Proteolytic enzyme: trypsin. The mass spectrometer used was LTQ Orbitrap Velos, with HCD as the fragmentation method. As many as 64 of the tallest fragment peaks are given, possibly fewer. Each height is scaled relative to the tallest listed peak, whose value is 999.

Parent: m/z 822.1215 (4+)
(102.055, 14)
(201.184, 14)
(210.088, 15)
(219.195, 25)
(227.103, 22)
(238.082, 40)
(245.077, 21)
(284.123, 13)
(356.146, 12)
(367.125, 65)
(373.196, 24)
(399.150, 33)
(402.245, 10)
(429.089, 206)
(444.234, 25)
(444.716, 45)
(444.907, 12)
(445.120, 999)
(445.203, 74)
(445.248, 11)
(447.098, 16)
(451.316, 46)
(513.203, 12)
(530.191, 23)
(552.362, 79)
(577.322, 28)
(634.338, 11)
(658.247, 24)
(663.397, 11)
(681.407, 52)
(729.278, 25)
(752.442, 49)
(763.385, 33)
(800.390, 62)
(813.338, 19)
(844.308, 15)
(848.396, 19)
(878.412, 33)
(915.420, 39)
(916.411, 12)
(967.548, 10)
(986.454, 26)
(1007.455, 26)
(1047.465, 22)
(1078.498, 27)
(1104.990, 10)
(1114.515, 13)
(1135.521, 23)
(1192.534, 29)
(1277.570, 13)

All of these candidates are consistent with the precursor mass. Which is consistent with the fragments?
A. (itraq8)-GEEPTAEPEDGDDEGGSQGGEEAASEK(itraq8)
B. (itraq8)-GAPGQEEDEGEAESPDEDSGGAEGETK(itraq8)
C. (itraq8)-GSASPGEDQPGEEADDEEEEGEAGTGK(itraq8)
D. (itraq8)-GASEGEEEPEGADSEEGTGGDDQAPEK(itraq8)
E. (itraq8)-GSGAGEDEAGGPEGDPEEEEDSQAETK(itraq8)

E, that is, (itraq8)-GSGAGEDEAGGPEGDPEEEEDSQAETK(itraq8).

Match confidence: 0.99
Ion assignments:
m/z 102.055: immonium E
m/z 284.123: int. GPE
m/z 356.146: int. PEE
m/z 399.150: int. PEGD
m/z 451.316: y1
m/z 552.362: y2
m/z 577.322: b4
m/z 634.338: b5
m/z 663.397: y3-H2O
m/z 681.407: y3
m/z 752.442: y4
m/z 763.385: b6
m/z 848.396: y12²⁺
m/z 878.412: b7
m/z 1007.455: b8
m/z 1047.465: y16²⁺
m/z 1078.498: b9
m/z 1135.521: b10
m/z 1192.534: b11